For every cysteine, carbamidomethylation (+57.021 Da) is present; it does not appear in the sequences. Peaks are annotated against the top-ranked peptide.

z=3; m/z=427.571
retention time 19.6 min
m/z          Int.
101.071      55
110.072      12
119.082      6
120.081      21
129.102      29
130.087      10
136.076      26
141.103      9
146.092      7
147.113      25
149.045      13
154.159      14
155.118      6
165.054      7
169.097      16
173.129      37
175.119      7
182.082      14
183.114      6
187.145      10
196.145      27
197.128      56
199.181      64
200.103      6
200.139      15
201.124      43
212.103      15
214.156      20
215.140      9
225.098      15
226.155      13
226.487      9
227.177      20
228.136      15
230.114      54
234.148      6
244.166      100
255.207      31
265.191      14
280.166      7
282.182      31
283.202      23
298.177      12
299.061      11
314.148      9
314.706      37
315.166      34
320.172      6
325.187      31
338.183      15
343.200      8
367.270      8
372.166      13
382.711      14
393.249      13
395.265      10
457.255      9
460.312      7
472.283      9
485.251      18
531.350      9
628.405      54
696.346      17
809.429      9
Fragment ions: 110.072 = immonium H, 120.081 = immonium F, 129.102 = y(1)-18, 130.087 = y(1)-17, 147.113 = y(1), 173.129 = a(2), 183.114 = b(2)-18, 201.124 = b(2), 226.155 = y(2)-18, 244.166 = y(2), 320.172 = b(3)-18, 325.187 = internal PNL, 338.183 = b(3), 372.166 = internal SHF, 457.255 = a(4), 472.283 = y(4), 485.251 = b(4), 696.346 = b(6), 809.429 = b(7)
Possible sequences:
1. ISHFPNLIDPK | firm, 99%
Theoretical neutral mass: 1279.6925 Da | Intensity explained: 33% | Backbone bonds with an ion: 7 of 10 | Protein: Protein virilizer (VIR1, P53185) | Residues: 243-253 | Protein's organism: Saccharomyces cerevisiae | Observed mass: 1279.691 Da | Order taken from the database: I1-S2, P5-N6, I8-D9

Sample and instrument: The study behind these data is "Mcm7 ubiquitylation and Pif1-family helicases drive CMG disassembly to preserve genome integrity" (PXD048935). This sample is of Saccharomyces cerevisiae origin. Conditions of this sample: strain: W303 background; material: cell extract immunoprecipitate; time: mid S-phase; extract: IgG immunoprecipitation, gel lane cut into 40 slices. Digested with trypsin. Instrument of acquisition: Orbitrap Exploris 480.